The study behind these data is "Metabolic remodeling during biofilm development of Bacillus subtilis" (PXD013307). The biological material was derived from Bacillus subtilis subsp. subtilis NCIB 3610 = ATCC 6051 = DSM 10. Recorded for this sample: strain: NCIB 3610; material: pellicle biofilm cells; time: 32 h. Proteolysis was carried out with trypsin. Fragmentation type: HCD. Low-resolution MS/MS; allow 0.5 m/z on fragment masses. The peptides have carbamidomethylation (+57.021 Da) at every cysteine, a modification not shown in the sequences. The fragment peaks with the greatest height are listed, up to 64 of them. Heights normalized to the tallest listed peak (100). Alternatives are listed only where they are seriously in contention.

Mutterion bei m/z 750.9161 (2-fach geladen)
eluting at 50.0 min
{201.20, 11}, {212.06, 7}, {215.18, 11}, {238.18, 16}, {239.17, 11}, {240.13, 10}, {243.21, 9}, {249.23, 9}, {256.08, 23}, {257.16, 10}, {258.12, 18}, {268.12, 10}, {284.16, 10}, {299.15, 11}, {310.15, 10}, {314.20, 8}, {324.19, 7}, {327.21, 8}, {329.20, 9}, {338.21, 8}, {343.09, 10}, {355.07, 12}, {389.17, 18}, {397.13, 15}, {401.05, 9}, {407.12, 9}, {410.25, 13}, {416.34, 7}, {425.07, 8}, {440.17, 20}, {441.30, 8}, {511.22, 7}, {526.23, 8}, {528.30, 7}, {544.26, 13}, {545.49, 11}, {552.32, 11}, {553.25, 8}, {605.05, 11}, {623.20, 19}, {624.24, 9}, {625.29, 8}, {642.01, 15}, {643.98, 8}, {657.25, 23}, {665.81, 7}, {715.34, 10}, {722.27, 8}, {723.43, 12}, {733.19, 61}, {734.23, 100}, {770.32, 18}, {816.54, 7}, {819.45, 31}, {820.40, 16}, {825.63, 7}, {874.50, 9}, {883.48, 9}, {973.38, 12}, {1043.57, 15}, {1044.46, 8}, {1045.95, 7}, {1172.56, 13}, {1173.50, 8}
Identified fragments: y3 (416.34); y4 (544.26); y5 (657.25); y6 (770.32); y7 (883.48); y8 (1043.57); y9 (1172.56); b2 (201.20); b3 (329.20); y4-H2O (526.23); b4-H2O (440.17); y8 13C (1044.46); y9 13C (1173.50)
Suggested sequence: SLQECILLQLQR
Match confidence: 0.90
Error: +3.1 ppm
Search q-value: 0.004
Protein: RNA polymerase sigma-54 factor (sigL, P24219)
Protein's organism: Bacillus subtilis
Observed mass: 1499.818 Da
Stretches of unproven order: S1-L2, L10-R12